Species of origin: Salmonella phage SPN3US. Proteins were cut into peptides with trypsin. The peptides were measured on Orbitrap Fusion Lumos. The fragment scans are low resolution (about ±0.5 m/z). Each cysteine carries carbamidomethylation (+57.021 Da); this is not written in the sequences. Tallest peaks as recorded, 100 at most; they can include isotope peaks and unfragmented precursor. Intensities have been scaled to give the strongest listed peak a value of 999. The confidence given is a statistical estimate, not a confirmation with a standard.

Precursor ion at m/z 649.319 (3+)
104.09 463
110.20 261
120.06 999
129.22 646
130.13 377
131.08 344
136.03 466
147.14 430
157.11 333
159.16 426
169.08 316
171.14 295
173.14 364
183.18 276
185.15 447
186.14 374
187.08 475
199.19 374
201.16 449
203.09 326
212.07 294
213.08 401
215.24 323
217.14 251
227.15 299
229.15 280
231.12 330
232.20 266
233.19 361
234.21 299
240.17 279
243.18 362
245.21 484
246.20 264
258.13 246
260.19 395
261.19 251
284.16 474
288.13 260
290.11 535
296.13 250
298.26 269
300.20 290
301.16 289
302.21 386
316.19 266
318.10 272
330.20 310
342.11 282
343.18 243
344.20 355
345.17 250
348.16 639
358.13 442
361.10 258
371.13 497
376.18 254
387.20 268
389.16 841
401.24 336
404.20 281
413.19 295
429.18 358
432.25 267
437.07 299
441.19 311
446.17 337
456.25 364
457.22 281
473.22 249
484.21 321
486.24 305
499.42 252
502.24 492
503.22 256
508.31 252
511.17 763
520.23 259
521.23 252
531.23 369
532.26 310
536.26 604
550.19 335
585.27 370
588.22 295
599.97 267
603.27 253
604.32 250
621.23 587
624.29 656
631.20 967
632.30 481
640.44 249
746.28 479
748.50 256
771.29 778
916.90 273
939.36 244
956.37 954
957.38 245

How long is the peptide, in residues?
Residues: 17.

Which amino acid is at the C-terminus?
It is lysine (K).

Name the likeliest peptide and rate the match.
SAMVLEDMIGQFLYNSK
Reliability: confident

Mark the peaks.
imm(F) 120.06; b6 631.20; y8 956.37; b4 389.16; y6 771.29; y4 511.17; y5 624.29; y3 348.16; b3 290.11; b5 502.24; b6 M+1 632.30; b7 746.28; imm(Y) 136.03; imm(M) 104.09; y1 147.14; b11++ 588.22; a4 361.10; a6 603.27; y8 M+1 957.38

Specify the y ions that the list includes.
y1, y3, y4, y5, y6 and y8.